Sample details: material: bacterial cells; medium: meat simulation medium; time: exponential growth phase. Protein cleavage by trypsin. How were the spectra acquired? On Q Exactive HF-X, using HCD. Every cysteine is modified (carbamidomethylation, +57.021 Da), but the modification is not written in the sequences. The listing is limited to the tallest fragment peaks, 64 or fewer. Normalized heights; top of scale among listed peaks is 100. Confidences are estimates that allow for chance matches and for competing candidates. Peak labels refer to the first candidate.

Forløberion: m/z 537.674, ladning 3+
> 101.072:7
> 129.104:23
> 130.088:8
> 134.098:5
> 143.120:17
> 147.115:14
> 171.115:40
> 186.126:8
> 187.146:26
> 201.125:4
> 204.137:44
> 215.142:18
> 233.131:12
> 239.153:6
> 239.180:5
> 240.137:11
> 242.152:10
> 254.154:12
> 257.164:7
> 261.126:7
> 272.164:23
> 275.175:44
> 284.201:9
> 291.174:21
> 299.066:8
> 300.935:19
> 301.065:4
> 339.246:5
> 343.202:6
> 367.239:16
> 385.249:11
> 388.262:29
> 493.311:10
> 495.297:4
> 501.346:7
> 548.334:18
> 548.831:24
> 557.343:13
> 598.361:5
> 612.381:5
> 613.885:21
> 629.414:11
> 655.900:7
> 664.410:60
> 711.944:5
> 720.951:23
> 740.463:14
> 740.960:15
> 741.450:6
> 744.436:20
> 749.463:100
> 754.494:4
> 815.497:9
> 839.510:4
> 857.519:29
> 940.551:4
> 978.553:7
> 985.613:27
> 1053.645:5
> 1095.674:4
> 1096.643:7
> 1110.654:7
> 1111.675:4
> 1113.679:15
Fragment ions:
  147.115 y1
  204.137 y2
  275.175 y3
  388.262 y4
  501.346 y5
  629.414 y6
  744.436 y7
  857.519 y8
  985.613 y9
  493.311 y9(2+)
  1113.679 y10
  557.343 y10(2+)
  613.885 y11(2+)
  664.410 y12(2+)
  720.951 y13(2+)
  749.463 y14(2+)
  171.115 b2
  284.201 b3
  385.249 b4
  754.494 b7
  1110.654 b10
  612.381 b11(2+)
  129.104 y1-H2O
  130.088 y1-NH3
  186.126 y2-H2O
  257.164 y3-H2O
  839.510 y8-H2O
  1095.674 y10-H2O
  1096.643 y10-NH3
  548.334 y10-H2O(2+)
  548.831 y10-NH3(2+)
  655.900 y12-NH3(2+)
  711.944 y13-H2O(2+)
  740.463 y14-H2O(2+)
  367.239 b4-H2O
  143.120 a2
  187.146 internal-LT-CO
  215.142 internal-LT
  242.152 internal-IQ
  254.154 internal-GLT-H2O
  272.164 internal-GLT
  343.202 internal-TIQ
  101.072 imm Q
  740.960 y14-H2O(2+)+i
Ranking:
- IGLTIQKLDQILAGK | high
Modified residues: none | Formula: C73H131N19O21 | Explained intensity: 84% | Measured neutral mass: 1610.000 Da